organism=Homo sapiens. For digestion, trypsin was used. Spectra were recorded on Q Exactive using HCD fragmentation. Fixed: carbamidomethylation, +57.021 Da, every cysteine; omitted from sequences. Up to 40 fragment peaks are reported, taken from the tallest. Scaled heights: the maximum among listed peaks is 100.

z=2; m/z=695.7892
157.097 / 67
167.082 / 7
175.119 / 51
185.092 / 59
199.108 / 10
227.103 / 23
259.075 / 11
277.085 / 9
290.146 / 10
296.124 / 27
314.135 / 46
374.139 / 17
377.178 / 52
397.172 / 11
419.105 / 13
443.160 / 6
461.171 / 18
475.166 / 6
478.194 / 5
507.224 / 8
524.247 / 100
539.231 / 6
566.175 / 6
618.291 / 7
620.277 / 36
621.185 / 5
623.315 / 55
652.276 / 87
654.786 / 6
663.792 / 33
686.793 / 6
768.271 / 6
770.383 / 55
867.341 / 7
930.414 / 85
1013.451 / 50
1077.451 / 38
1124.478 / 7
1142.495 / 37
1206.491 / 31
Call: SPEM[Oxidation]CFVFSDR - very likely
Modified residues: oxidation on M4; Monoisotopic mass: 1389.5693 Da; Bond coverage: 10 of 10; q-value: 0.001; From protein: Adenylosuccinate lyase (ADSL, P30566); Species: Homo sapiens; Precursor neutral mass: 1389.564 Da; Termini: one end was not made by the enzyme; Order taken from the database: none
Annotated peaks:
157.10: a2
167.08: b2-18
175.12: y1
185.09: b2
199.11: internal PE-28
227.10: internal PE
259.08: internal EM[Oxidation]-18
277.09: internal EM[Oxidation]
290.15: y2
296.12: b3-18
314.14: b3
374.14: internal PEM[Oxidation]
377.18: y3
397.17: b4-64
443.16: b4-18
461.17: b4
507.22: y4-17
524.25: y4
539.23: y8^2+
620.28: y10-64^2+
623.32: y5
652.28: y10^2+
663.79: precursor-64^2+
686.79: precursor-18^2+
768.27: b6
770.38: y6
867.34: b7
930.41: y7
1013.45: y8-64
1077.45: y8
1142.50: y9-64
1206.49: y9